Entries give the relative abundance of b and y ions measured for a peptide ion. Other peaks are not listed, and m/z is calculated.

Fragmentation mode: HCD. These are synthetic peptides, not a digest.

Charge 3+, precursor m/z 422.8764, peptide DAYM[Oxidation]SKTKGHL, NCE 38
132.102  250 y(1)
187.071  599 b(2)
269.161  999 y(2)
278.166  110 y(5)(2+)
326.182  899 y(3)
342.214  170 y(6)(2+)
350.135  60 b(3)
385.730  320 y(7)(2+)
454.277  480 y(4)
459.247  669 y(8)(2+)
540.779  260 y(9)(2+)
555.325  979 y(5)
683.420  270 y(6)
770.452  929 y(7)

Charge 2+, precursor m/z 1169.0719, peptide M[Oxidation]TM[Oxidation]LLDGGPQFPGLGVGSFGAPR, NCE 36
175.119  60 y(1)
249.090  300 b(2)
272.172  250 y(2)
343.209  50 y(3)
396.126  460 b(3)
400.230  130 y(4)
509.210  180 b(4)
547.299  80 y(5)
622.294  40 b(5)
634.331  50 y(6)
691.352  250 y(7)
737.321  20 b(6)
790.421  70 y(8)
847.442  250 y(9)
851.364  10 b(8)
960.526  50 y(10)
1017.548  90 y(11)
1114.600  999 y(12)
1261.669  190 y(13)
1389.727  20 y(14)
1486.780  210 y(15)
1543.802  90 y(16)
1600.823  250 y(17)
1715.850  130 y(18)
1828.934  40 y(19)
1942.018  20 y(20)

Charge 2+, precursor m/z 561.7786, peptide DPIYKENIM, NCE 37
150.058  909 y(1)
213.087  999 b(2)
263.142  200 y(2)
326.171  689 b(3)
373.690  40 b(6)(2+)
377.185  40 y(3)
455.739  40 y(7)(2+)
489.234  250 b(4)
504.265  20 y(8)(2+)
506.228  20 y(4)
634.323  310 y(5)
746.372  410 b(6)
797.386  350 y(6)
860.415  430 b(7)
910.470  110 y(7)
973.499  30 b(8)

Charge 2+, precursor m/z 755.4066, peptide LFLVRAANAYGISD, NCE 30
134.045  70 y(1)
221.077  819 y(2)
261.160  190 b(2)
334.161  60 y(3)
374.244  60 b(3)
391.182  40 y(4)
443.269  40 b(8)(2+)
478.787  90 b(9)(2+)
519.254  10 y(10)(2+)
554.246  60 y(5)
560.319  20 b(10)(2+)
588.830  60 b(11)(2+)
625.283  10 y(6)
629.413  50 b(5)
688.888  30 b(13)(2+)
700.450  20 b(6)
771.488  110 b(7)
885.531  140 b(8)
956.568  330 b(9)
1037.501  50 y(10)
1119.631  330 b(10)
1136.569  40 y(11)
1176.652  999 b(11)
1249.654  70 y(12)
1289.736  240 b(12)